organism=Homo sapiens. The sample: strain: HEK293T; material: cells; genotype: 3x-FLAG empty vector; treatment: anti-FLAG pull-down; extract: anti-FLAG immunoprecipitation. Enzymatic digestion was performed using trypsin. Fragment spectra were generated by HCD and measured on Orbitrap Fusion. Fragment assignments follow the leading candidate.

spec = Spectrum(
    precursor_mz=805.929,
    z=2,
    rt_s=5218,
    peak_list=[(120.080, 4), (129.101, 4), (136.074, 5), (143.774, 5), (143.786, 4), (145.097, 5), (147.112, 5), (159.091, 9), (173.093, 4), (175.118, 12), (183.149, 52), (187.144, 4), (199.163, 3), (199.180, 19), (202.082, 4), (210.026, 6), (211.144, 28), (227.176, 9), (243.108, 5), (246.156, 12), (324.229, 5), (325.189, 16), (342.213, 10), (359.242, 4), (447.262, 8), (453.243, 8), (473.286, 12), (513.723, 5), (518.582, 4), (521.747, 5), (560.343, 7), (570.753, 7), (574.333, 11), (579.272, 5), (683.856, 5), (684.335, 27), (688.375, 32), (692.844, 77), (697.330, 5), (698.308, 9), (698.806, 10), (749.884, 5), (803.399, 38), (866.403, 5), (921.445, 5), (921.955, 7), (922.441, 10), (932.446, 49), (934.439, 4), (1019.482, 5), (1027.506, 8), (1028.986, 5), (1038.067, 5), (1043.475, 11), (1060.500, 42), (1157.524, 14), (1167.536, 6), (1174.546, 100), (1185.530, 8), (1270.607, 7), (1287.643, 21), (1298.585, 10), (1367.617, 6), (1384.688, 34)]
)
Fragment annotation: y1 at 175.118 | y2 at 246.156 | y3 at 359.242 | y4 at 473.286 | y5 at 574.333 | y6 at 688.375 | y7 at 803.399 | y8 at 932.446 | y9 at 1060.500 | y10 at 1174.546 | y11 at 1287.643 | y12 at 1384.688 | y12++ at 692.844 | b2 at 227.176 | b3 at 324.229 | y3-NH3 at 342.213 | y9-NH3 at 1043.475 | y9-H2O++ at 521.747 | y10-NH3 at 1157.524 | y10-NH3++ at 579.272 | y11-NH3 at 1270.607 | y12-NH3++ at 684.335 | a2 at 199.180 | int(LP-CO) at 183.149 | int(LP) at 211.144 | int(NQ) at 243.108 | int(PLN) at 325.189 | int(PLNQ) at 453.243
First choice: LLPLNQEDNTNLAR
Posterior probability: 0.99
Modifications: none
Formula: C68H115N21O24
Theoretical neutral mass: 1609.8424 Da
Intensity explained: 76%
Measured neutral mass: 1609.843 Da
Order taken from the database: none